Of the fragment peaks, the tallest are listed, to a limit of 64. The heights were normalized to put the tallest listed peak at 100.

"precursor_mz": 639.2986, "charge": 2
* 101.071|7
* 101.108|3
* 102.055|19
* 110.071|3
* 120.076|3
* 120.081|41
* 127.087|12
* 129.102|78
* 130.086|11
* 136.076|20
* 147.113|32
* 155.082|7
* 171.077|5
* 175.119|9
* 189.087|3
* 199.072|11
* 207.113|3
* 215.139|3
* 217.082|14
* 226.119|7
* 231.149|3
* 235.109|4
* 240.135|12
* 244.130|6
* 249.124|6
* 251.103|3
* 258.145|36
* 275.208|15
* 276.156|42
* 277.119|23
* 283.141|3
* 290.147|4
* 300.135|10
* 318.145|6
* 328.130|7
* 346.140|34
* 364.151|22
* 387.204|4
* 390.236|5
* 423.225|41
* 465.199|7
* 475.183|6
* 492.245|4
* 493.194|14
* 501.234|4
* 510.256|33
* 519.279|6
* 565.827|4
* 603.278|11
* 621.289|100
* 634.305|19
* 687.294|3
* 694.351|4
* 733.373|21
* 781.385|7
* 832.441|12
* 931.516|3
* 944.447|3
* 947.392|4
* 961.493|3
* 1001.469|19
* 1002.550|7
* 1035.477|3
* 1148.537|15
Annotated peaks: no ion series assigned
Interpretation: unassigned
Observed mass: 1276.583 Da

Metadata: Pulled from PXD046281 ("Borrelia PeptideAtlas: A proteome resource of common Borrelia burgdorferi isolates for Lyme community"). Sampled organism(s): Borreliella burgdorferi. Experimental condition: run type: fraction series; strain: B31-5A4; extract: total proteome, high pH reversed-phase fractionation; fraction: fraction 6.